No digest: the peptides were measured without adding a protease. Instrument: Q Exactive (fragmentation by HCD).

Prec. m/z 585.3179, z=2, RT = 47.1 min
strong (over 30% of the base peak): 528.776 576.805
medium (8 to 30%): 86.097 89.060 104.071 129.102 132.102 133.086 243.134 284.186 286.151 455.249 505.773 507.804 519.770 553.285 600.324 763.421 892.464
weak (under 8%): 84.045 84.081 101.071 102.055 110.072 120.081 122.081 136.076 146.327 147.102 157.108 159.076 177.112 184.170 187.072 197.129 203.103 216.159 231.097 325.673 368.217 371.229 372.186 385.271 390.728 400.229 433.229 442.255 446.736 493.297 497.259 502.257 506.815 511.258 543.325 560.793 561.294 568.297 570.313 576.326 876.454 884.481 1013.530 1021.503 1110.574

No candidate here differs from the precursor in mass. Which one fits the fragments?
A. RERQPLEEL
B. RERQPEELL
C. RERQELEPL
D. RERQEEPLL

Answer: A (RERQPLEEL). Matched b and y ions: 10 for A, 8 for B, 8 for C and 8 for D.

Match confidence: firm, 99%
Marked peaks: 84.05: imm E-H2O | 86.10: imm L/I | 101.07: imm Q | 102.06: imm E | 132.10: y1 | 243.13: y2-H2O | 286.15: b2 | 325.67: b5-NH3(2+) | 390.73: b6(2+) | 442.26: b3 | 446.74: b7-NH3(2+) | 455.25: b7(2+) | 511.26: b8-NH3(2+) | 519.77: b8(2+) | 553.29: b4-NH3 | 570.31: b4 | 576.81: precursor-NH3(2+) | 600.32: y5 | 763.42: b6-NH3 | 884.48: y7 | 892.46: b7-NH3 | 1013.53: y8 | 1021.50: b8-NH3